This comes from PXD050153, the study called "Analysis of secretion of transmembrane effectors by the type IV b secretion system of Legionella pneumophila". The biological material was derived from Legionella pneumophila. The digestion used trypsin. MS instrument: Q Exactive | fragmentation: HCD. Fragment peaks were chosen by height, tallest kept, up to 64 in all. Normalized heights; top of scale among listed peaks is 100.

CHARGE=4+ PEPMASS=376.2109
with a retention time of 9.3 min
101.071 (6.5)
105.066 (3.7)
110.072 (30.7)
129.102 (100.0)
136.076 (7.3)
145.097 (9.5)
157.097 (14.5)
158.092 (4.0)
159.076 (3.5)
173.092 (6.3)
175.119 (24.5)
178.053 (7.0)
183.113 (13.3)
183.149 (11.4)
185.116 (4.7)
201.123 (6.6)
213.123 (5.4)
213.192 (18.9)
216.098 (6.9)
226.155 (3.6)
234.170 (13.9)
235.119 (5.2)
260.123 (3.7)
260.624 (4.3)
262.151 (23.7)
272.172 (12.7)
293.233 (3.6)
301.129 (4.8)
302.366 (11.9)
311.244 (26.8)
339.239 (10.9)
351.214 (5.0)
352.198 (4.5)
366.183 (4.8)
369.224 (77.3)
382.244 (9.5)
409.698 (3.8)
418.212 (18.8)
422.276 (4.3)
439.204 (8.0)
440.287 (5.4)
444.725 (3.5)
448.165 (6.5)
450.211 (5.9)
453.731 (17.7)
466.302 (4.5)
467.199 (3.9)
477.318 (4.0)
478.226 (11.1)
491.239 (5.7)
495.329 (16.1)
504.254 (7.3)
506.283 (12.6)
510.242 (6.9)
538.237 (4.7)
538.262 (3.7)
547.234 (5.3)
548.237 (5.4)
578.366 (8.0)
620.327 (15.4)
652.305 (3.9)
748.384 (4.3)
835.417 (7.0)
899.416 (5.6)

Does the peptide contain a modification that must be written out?
No modifications to list.

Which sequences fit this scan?
GVKPITASQNHPPR
Reliability: 99%
Close rivals: none in contention

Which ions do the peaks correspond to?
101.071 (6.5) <Imm-Q>
105.066 (3.7) <unassigned>
110.072 (30.7) <Imm-H>
129.102 (100.0) <a2>
136.076 (7.3) <unassigned>
145.097 (9.5) <int TA-CO>
157.097 (14.5) <b2>
158.092 (4.0) <y1-NH3>
159.076 (3.5) <int AS>
173.092 (6.3) <int TA>
175.119 (24.5) <y1>
178.053 (7.0) <unassigned>
183.113 (13.3) <b4-NH3(2+)>
183.149 (11.4) <unassigned>
185.116 (4.7) <y3(2+)>
201.123 (6.6) <unassigned>
213.123 (5.4) <unassigned>
213.192 (18.9) <unassigned>
216.098 (6.9) <int SQ>
226.155 (3.6) <int KP>
234.170 (13.9) <unassigned>
235.119 (5.2) <int HP>
260.123 (3.7) <int TAS>
260.624 (4.3) <unassigned>
262.151 (23.7) <unassigned>
272.172 (12.7) <y2>
293.233 (3.6) <unassigned>
301.129 (4.8) <unassigned>
302.366 (11.9) <unassigned>
311.244 (26.8) <unassigned>
339.239 (10.9) <int KPI>
351.214 (5.0) <y3-H2O>
352.198 (4.5) <y3-NH3>
366.183 (4.8) <y6-NH3(2+)>
369.224 (77.3) <y3>
382.244 (9.5) <b4>
409.698 (3.8) <y7-NH3(2+)>
418.212 (18.8) <y7(2+)>
422.276 (4.3) <unassigned>
439.204 (8.0) <unassigned>
440.287 (5.4) <int KPIT>
444.725 (3.5) <y8-H2O(2+)>
448.165 (6.5) <unassigned>
450.211 (5.9) <unassigned>
453.731 (17.7) <y8(2+)>
466.302 (4.5) <unassigned>
467.199 (3.9) <int SQNH>
477.318 (4.0) <b5-H2O>
478.226 (11.1) <unassigned>
491.239 (5.7) <unassigned>
495.329 (16.1) <b5>
504.254 (7.3) <y9(2+)>
506.283 (12.6) <y4>
510.242 (6.9) <unassigned>
538.237 (4.7) <unassigned>
538.262 (3.7) <unassigned>
547.234 (5.3) <unassigned>
548.237 (5.4) <unassigned>
578.366 (8.0) <b6-H2O>
620.327 (15.4) <y5>
652.305 (3.9) <unassigned>
748.384 (4.3) <y6>
835.417 (7.0) <y7>
899.416 (5.6) <unassigned>

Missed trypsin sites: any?
None.

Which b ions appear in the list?
b2, b4 and b5.

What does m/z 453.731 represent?
m/z: 453.731 | Ion: y8(2+) | Description: the last 8 residues (ASQNHPPR), charge 2+